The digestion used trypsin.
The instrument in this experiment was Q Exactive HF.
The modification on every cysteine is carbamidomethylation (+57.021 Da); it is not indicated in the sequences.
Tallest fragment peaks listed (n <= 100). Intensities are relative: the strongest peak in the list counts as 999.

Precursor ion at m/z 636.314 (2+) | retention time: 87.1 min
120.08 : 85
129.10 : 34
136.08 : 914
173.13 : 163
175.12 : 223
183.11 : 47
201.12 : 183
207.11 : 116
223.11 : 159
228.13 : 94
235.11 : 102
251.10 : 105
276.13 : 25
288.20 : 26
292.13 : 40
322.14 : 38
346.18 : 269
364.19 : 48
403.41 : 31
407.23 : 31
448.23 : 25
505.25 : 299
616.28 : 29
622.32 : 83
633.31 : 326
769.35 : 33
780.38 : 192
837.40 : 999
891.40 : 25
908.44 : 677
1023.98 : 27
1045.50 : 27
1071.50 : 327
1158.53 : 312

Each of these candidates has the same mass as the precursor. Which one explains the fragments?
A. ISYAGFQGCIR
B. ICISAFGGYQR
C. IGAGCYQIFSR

A

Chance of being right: 99%
Interpreted peaks: 120.08 Imm-F; 136.08 Imm-Y; 173.13 a(2); 175.12 y(1); 183.11 b(2)-H2O; 201.12 b(2); 207.11 YA-CO internal; 223.11 SY-CO internal; 235.11 YA internal; 251.10 SY internal; 276.13 FQ internal; 288.20 y(2); 292.13 YAG internal; 322.14 SYA internal; 346.18 b(3)-H2O; 364.19 b(3); 448.23 y(3); 505.25 y(4); 616.28 y(5)-NH3; 633.31 y(5); 780.38 y(6); 837.40 y(7); 908.44 y(8); 1071.50 y(9); 1158.53 y(10)